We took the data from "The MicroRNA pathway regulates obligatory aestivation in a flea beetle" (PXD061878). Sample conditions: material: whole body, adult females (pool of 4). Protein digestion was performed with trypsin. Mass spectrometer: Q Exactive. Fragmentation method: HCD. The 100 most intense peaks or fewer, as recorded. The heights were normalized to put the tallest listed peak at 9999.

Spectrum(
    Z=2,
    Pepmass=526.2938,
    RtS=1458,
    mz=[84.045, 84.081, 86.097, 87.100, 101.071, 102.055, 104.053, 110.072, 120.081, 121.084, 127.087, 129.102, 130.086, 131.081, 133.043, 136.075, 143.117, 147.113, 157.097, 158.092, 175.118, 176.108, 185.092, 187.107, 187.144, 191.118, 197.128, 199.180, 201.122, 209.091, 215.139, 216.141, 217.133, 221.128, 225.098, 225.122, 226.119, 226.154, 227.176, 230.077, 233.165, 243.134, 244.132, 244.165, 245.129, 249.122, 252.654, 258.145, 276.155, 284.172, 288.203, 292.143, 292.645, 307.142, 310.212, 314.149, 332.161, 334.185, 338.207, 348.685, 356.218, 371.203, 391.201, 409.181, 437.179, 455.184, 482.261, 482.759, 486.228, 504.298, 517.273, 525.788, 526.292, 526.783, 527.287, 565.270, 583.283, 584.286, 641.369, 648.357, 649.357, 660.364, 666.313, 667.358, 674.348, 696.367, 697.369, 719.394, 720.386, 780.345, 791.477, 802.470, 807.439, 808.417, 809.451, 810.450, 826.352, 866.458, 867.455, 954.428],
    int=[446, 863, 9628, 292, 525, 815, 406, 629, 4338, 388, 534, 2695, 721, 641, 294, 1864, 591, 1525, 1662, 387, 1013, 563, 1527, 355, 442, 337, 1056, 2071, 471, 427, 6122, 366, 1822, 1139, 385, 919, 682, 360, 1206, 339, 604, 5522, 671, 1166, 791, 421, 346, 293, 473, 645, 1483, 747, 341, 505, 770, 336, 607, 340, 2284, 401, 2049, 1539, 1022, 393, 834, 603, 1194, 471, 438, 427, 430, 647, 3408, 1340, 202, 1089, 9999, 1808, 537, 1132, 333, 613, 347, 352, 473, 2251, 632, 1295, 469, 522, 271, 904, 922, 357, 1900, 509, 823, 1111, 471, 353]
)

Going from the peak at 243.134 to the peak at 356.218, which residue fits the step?
The observed gap, 113.084, agrees with the residue mass of leucine or isoleucine (L/I), 113.084.

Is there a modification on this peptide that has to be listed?
Modifications to report: none.

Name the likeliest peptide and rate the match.
* ELLLPDSHK (confidence 99%)

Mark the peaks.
[(84.045, "immonium E-H2O"), (84.081, "immonium K-NH3"), (86.097, "immonium L/I"), (87.100, "immonium L/I isotope"), (102.055, "a(1)+"), (110.072, "immonium H"), (129.102, "y(1)-H2O+"), (130.086, "y(1)-NH3+"), (147.113, "y(1)+"), (199.180, "internal LL-CO"), (215.139, "a(2)+"), (216.141, "a(2)+ isotope"), (225.098, "internal SH"), (225.122, "b(2)-H2O+"), (227.176, "internal LL"), (243.134, "b(2)+"), (284.172, "y(2)+"), (292.143, "y(5)++"), (292.645, "y(5)++ isotope"), (338.207, "b(3)-H2O+"), (348.685, "y(6)++"), (356.218, "b(3)+"), (371.203, "y(3)+"), (437.179, "internal PDSH"), (486.228, "y(4)+"), (526.292, "prec++"), (565.270, "y(5)-H2O+"), (583.283, "y(5)+"), (584.286, "y(5)+ isotope"), (696.367, "y(6)+"), (697.369, "y(6)+ isotope"), (809.451, "y(7)+"), (810.450, "y(7)+ isotope")]

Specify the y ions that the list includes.
y1, y2, y3, y4, y5, y6 and y7.

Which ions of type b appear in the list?
b2 and b3.

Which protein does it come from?
Phosphotransferase (PSYICH_LOCUS6311, A0A9P0GD33), residues 442 to 450.

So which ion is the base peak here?
The ion y(5)+ gives the peak at m/z 583.283; it corresponds to the last 5 residues (PDSHK), charge 1+.